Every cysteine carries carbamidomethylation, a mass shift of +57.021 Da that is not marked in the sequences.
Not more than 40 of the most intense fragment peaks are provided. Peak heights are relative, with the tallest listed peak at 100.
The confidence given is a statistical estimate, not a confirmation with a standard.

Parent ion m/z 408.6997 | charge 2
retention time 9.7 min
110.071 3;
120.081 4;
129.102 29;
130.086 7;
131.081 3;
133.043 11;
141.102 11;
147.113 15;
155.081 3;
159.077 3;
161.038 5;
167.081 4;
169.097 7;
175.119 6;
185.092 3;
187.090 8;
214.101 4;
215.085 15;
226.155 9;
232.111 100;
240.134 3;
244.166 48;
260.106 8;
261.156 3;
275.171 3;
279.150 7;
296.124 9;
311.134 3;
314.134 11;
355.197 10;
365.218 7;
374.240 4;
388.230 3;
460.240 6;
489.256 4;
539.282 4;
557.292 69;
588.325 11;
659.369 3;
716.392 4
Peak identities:
y1-H2O: 129.102
y1-NH3: 130.086
a1: 133.043
y1: 147.113
internal-PS-H2O: 167.081
internal-PS: 185.092
y2-H2O: 226.155
a2: 232.111
y2: 244.166
b2: 260.106
y5 2+: 279.150
internal-PSE-H2O: 296.124
internal-PSE: 314.134
y3-H2O: 355.197
y4: 460.240
y5-H2O: 539.282
y5: 557.292
Match: CVPSEPK (confidence 98%)
Modified residues: only the fixed ones; Calculated mass: 815.3847 Da; Error: +0.1 ppm; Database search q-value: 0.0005; Source protein: 2',5'-phosphodiesterase 12 (PDE12, Q6L8Q7); Protein positions: 42-48

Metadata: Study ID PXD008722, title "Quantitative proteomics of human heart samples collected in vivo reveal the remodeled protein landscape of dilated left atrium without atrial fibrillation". The sample under study is from Homo sapiens. Sample details: material: right atrium biopsy; clinical group: mitral valve regurgitation; fraction: 7. The digesting enzyme was trypsin. Instrument: Q Exactive (fragmentation by HCD).